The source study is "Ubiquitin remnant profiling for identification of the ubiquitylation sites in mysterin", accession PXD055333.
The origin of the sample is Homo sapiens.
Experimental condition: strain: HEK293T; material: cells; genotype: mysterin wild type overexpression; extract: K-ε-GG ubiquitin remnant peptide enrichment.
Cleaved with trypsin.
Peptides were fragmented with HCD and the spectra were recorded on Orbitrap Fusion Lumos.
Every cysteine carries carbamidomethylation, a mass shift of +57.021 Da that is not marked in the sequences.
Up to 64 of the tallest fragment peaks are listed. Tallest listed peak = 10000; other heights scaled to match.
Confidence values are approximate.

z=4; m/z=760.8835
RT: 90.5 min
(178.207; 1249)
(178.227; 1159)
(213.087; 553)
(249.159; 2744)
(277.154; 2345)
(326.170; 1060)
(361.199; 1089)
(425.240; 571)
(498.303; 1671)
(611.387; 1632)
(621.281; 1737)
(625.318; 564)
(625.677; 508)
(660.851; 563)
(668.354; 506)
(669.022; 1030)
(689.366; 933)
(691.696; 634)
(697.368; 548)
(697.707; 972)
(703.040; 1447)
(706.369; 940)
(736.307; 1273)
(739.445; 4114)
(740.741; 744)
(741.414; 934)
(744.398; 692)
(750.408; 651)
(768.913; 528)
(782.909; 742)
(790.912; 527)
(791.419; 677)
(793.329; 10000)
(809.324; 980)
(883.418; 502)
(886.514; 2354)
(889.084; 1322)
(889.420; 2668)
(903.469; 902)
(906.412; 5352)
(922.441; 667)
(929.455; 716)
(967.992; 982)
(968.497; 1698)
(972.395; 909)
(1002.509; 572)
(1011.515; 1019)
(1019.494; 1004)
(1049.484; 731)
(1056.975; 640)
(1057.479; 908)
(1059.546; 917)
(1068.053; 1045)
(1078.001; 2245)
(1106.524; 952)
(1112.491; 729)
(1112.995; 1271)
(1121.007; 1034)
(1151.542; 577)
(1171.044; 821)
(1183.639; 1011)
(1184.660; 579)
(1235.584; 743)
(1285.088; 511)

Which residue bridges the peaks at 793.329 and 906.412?
Gap 113.083: leucine or isoleucine (L/I), residue mass 113.084.

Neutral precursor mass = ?
(m/z − 1.00728) × 4 = 3039.505 Da.

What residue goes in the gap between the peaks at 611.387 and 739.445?
Spacing 128.058 -> glutamine (Q), residue mass 128.059.

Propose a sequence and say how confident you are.
RLVEIQFPAEHGWK[GG]ESLLGDMEWR [99%]

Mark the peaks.
361.199 -> y2, 498.303 -> b4, 611.387 -> b5, 621.281 -> y4, 660.851 -> b11²⁺, 689.366 -> b12²⁺, 736.307 -> y5, 739.445 -> b6, 793.329 -> y6, 886.514 -> b7, 903.469 -> b14²⁺, 906.412 -> y7, 967.992 -> b15²⁺, 968.497 -> b15²⁺ iso1, 1002.509 -> b16-H2O²⁺, 1011.515 -> b16²⁺, 1019.494 -> y8, 1059.546 -> b17-NH3²⁺, 1068.053 -> b17²⁺, 1078.001 -> y17²⁺, 1106.524 -> y9, 1151.542 -> y18²⁺, 1183.639 -> b10, 1235.584 -> y10

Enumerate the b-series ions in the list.
b4, b5, b6, b7, b10, b11, b12, b14, b15, b16 and b17.